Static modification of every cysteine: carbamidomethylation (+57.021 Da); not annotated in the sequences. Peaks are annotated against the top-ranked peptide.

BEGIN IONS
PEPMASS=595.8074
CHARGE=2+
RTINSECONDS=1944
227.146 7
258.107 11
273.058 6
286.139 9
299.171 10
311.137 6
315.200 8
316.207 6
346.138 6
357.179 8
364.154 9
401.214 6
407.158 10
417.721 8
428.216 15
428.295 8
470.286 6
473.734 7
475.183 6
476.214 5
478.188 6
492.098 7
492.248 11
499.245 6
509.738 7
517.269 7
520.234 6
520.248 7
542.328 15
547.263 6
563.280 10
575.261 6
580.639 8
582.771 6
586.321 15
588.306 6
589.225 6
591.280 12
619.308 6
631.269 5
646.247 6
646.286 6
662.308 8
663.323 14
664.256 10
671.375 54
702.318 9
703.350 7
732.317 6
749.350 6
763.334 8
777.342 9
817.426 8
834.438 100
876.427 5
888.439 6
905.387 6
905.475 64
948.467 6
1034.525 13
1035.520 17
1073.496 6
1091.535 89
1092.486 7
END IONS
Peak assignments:
y3 315.20
y4 428.30
y5 542.33
y6 671.38
y7 834.44
y7++ 417.72
y8 905.48
y9 1034.53
y10 1091.54
b3 286.14
b4 357.18
b5 520.23
b7 763.33
b8 876.43
y8-NH3 888.44
b6-H2O 631.27
a5 492.25
GEA internal 258.11
NIA internal 299.17
YEN internal 407.16
ENIA internal 428.22
y9 isotope 1035.52
Candidate: VGEAYENIAPK 99%
PTMs: none
Molecular formula: C53H83N13O18
Matched intensity: 61%
Cleavages seen: 8 of 10
Residues whose order the peaks leave open: A9-K11

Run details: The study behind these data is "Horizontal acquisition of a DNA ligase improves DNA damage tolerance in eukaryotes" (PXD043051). Sample species: Adineta vaga. Digestion enzyme: trypsin. Measurements were performed with timsTOF Pro as the instrument.